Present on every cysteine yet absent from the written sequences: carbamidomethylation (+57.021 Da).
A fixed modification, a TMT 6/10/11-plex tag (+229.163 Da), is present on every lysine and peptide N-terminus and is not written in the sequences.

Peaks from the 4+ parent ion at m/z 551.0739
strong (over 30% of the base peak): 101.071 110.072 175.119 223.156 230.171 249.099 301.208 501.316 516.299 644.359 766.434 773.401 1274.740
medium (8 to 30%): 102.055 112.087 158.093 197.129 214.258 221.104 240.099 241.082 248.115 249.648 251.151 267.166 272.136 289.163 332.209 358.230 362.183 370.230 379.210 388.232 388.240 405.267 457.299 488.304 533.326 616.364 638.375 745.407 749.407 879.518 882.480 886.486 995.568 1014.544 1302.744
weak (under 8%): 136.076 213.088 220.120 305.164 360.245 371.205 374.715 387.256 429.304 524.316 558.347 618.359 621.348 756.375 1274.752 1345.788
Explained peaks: 175.119 (y(1)), 618.359 (y(5)), 644.359 (b(3)), 745.407 (b(4)), 1302.744 (b(7)), 158.093 (y(1)-NH3), 249.648 (b(2)-NH3++), 616.364 (a(3)), 1274.752 (a(7)), 101.071 (Q immonium), 102.055 (E immonium), 112.087 (R-NH3 immonium), 230.171 (whole tag)
Possible identities:
1. REETKAEAPLLTQTR 90%
Share of listed intensity explained: 27%; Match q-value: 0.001; Protein match: Sodium channel modifier 1 (SCNM1, Q9BWG6); Stretches of unproven order: R1-E3, K5-E7, A8-L10, L11-T14

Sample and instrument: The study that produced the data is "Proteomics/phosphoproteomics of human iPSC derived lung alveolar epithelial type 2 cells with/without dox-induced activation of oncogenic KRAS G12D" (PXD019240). The sample is from Homo sapiens. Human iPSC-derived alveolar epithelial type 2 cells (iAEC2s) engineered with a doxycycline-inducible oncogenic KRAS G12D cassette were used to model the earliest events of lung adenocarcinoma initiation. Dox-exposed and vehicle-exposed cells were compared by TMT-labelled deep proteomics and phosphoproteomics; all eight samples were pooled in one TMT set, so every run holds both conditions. The sample: strain: iPSC line with NKX2-1 GFP and SFTPC tdTomato reporters; material: iPSC-derived alveolar epithelial type 2 cells; genotype: doxycycline-inducible KRAS G12D in AAVS1; extract: whole proteome; tmt mix: doxycycline vs vehicle. Enzymatic digestion was performed using trypsin. The instrument was Q Exactive HF-X. The software merged each recognised isotope cluster into one peak at charge 1.